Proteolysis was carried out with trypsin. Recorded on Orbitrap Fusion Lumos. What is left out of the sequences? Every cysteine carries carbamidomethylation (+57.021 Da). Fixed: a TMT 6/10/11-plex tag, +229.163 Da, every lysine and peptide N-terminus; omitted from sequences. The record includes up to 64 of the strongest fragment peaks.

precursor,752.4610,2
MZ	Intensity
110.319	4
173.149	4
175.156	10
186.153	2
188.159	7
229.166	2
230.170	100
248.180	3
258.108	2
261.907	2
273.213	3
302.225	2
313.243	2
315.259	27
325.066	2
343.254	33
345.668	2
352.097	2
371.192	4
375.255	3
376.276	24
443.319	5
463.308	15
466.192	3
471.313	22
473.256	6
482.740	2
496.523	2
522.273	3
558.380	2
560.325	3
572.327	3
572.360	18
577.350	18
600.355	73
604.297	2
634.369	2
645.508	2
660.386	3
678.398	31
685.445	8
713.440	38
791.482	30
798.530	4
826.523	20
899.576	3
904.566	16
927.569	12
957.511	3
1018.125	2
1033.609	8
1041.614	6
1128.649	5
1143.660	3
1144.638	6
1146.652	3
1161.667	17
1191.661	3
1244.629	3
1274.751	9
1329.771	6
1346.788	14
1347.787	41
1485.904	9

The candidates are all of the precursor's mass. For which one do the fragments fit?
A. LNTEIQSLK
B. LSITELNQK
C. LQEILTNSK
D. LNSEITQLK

Answer C: LQEILTNSK. The counts of b and y ions that match are 4 for A, 4 for B, 16 for C and 4 for D.

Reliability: near certain
Peaks accounted for: [(376.276, "y1 +K"), (463.308, "y2 +S"), (577.350, "y3 +N"), (678.398, "y4 +T"), (791.482, "y5 +L"), (904.566, "y6 +I"), (1033.609, "y7 +E"), (1161.667, "y8 +Q"), (343.254, "b1 +L"), (471.313, "b2 +Q"), (600.355, "b3 +E"), (713.440, "b4 +I"), (826.523, "b5 +L"), (927.569, "b6 +T"), (1041.614, "b7 +N"), (1128.649, "b8 +S"), (560.325, "y3-NH3"), (660.386, "y4-H2O"), (1143.660, "y8-H2O"), (1144.638, "y8-NH3"), (572.327, "y8-H2O++"), (315.259, "a1"), (443.319, "a2"), (572.360, "a3"), (685.445, "a4"), (798.530, "a5"), (899.576, "a6"), (258.108, "internal-QE"), (371.192, "internal-QEI"), (230.170, "tag ion")]